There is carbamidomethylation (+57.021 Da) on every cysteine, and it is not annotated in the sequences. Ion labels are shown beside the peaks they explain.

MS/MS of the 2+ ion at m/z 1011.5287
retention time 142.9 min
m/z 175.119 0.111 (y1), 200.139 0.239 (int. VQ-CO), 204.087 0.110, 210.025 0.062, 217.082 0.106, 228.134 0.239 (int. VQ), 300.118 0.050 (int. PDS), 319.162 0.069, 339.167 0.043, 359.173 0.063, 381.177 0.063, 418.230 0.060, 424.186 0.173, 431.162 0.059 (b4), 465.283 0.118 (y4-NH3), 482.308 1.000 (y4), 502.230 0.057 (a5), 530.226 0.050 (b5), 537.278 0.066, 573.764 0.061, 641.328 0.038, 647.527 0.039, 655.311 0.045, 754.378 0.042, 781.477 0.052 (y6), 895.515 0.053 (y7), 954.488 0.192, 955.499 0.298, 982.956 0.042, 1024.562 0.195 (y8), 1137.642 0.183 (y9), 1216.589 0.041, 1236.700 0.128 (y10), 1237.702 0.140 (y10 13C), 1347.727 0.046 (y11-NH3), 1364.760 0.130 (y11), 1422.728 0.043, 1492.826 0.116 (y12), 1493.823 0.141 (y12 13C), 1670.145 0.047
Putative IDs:
1. MPDSVQQVLENWIPPLR, 99%
Mods: none
Formula: C91H144N24O26S
Calculated monoisotopic mass: 2021.0404 Da
Precursor mass error: +1.2 ppm
Bonds covered: 10 of 16
Source protein: Apolipoprotein B-100 (apoba, A0A1S3SQ44)
Position in protein: 702-718
Neutral mass: 2021.043 Da
Order not fixed by the main ion series: M1-S4, W12-I13, P14-L16

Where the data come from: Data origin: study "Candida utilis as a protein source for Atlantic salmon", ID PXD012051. Biological source: Salmo salar. The sample: material: blood plasma. Digestion was done with trypsin. Acquisition was done on Q Exactive.